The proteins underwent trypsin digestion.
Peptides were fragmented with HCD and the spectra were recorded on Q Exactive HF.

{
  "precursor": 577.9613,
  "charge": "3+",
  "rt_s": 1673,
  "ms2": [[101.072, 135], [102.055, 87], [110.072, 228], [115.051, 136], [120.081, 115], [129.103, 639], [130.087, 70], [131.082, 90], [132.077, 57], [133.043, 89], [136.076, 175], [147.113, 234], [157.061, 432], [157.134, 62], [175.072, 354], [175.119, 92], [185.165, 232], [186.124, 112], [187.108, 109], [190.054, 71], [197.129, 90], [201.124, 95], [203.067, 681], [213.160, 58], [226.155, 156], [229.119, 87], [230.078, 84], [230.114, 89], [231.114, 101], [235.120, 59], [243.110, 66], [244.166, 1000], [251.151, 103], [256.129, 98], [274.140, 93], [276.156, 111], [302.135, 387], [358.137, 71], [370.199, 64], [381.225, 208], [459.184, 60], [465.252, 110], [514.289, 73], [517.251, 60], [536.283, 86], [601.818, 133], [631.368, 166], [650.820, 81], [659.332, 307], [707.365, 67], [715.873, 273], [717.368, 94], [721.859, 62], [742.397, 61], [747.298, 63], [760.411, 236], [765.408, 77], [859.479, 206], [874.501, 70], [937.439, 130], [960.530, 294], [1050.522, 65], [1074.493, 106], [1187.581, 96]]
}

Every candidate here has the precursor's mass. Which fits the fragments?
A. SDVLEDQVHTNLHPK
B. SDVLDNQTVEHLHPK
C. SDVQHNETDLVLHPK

B
b and y ions matched to peaks: 8 for A, 13 for B and 7 for C.

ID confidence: 99%
Peak assignments:
101.07 Q immonium
102.06 E immonium
110.07 H immonium
129.10 y1-H2O
130.09 y1-NH3
147.11 y1
175.07 a2
185.17 internal-VL-CO
201.12 internal-TV
203.07 b2
213.16 internal-VL
226.16 y2-H2O
229.12 internal-LD
230.08 internal-DN
230.11 internal-QT
235.12 internal-HP
243.11 internal-NQ
244.17 y2
251.15 internal-HL
274.14 a3
302.14 b3
358.14 internal-DNQ
381.23 y3
459.18 internal-DNQT
517.25 internal-EHLH
536.28 y9-NH3++
601.82 y10++
631.37 y5
650.82 y11-NH3++
659.33 y11++
707.37 y12-NH3++
715.87 y12++
742.40 y6-H2O
760.41 y6
765.41 y13++
859.48 y7
960.53 y8